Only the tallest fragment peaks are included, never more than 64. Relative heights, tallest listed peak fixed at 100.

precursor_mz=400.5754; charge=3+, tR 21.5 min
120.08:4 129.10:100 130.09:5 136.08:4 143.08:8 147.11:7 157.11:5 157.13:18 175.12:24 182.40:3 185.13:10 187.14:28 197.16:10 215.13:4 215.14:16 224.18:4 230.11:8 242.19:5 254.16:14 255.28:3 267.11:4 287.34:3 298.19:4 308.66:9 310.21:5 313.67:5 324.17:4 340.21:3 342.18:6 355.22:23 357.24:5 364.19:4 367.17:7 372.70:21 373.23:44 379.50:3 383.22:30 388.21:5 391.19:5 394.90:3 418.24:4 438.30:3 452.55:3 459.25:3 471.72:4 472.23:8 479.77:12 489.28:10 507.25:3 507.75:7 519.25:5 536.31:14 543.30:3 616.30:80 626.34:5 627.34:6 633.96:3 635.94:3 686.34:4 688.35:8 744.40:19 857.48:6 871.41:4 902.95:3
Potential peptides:
#1 KITIKPQTDR | 0.99
Modified residues: none | Calculated monoisotopic mass: 1198.7034 Da | Mass error: +0.8 ppm | Bonds covered: 8 of 9 | Protein: Adenosylhomocysteinase (AXG93_4360s1170, A0A176W2L4) | Organism: Marchantia polymorpha
Fragment ions:
157.11 → y1-H2O
175.12 → y1
224.18 → b2-H2O
242.19 → b2
308.66 → y5++
364.19 → y6-NH3++
372.70 → y6++
391.19 → y3
394.90 → p-NH3+++
438.30 → b4-H2O
479.77 → y8++
519.25 → y4
536.31 → y9++
616.30 → y5
744.40 → y6
857.48 → y7

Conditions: Species: Marchantia polymorpha. Protease for the digest: trypsin. These are HCD spectra acquired on Orbitrap Exploris 480.